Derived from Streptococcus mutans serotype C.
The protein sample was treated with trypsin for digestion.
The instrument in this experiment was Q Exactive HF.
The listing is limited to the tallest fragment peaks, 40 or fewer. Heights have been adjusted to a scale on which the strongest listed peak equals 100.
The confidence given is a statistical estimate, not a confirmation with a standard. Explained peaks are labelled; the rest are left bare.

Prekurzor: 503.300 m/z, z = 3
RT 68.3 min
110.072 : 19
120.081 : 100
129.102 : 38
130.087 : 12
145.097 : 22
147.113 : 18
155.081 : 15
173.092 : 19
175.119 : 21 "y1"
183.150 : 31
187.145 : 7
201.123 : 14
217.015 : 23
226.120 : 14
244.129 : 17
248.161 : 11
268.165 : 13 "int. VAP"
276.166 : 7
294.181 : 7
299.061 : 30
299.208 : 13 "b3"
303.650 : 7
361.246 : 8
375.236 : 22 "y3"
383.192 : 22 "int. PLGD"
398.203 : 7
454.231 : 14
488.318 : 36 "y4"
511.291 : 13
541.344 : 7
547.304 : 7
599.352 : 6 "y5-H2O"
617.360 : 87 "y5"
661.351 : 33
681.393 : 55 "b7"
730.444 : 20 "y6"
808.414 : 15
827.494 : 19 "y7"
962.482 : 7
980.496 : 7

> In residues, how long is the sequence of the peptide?
The peptide has 14 residues.

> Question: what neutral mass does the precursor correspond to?
1506.878 Da, the result of (m/z minus 1.00728) times 3.

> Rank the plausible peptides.
- KVAPLGDPIEISLR - 99%
Probable second peptide in the scan: ATAATLATFNADLTK (3+), giving 147.113 [y1], 173.092 [b2], 244.129 [b3], 248.161 [y2], 361.246 [y3], 547.304 [y5], 661.351 [y6], 808.414 [y7]